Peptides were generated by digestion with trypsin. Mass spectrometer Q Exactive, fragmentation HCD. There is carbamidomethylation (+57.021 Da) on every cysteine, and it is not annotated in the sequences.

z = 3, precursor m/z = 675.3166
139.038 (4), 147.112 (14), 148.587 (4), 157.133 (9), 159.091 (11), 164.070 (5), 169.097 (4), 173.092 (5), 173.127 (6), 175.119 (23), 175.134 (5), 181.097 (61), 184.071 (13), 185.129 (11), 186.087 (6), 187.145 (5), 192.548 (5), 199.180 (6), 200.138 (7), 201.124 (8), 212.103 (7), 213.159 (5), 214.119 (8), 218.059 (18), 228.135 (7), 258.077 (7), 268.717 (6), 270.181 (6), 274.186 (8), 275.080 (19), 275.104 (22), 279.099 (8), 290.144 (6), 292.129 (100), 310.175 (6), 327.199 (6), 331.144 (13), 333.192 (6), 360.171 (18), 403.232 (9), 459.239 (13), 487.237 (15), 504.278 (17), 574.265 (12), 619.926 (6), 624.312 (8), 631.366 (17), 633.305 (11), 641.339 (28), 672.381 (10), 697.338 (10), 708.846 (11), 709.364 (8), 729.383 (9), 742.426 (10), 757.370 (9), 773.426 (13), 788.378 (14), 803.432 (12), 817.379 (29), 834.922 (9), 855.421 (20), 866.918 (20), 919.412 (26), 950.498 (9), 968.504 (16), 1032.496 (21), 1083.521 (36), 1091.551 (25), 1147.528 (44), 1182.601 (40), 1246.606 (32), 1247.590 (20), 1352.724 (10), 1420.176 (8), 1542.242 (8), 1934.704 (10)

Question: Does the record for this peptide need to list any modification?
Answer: Yes, it carries oxidation on M12.

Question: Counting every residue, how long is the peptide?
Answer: Residue count: 17.

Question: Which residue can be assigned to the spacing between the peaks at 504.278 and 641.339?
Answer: The spacing of 137.061 matches histidine (H), whose residue mass is 137.059.

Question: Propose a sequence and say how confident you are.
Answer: YQVGCGIVDIMM[Oxidation]HTLDR (0.95)

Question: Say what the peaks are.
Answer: 175.119 y1; 290.144 y2; 403.232 y3; 504.278 y4; 641.339 y5; 788.378 y6; 919.412 y7; 1032.496 y8; 1147.528 y9; 574.265 y9 2+; 1246.606 y10; 708.846 y12 2+; 817.379 y14 2+; 866.918 y15 2+; 292.129 b2; 624.312 y5-NH3; 968.504 y8-CH4SO; 1083.521 y9-CH4SO; 1182.601 y10-CH4SO; 275.104 b2-NH3; 270.181 internal GIV; 275.080 internal GCG; 331.144 internal CGI

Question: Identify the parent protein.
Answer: Alcohol dehydrogenase, iron-dependent (ANACAC_01728, B0MDT5, Anaerostipes caccae), residues 190 to 206.

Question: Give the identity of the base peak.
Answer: Peak at m/z 292.129, assigned b2: the first 2 residues (YQ), charge 1+.

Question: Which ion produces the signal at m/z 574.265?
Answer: It is y9 2+ at m/z 574.265: the last 9 residues (DIMMHTLDR), charge 2+.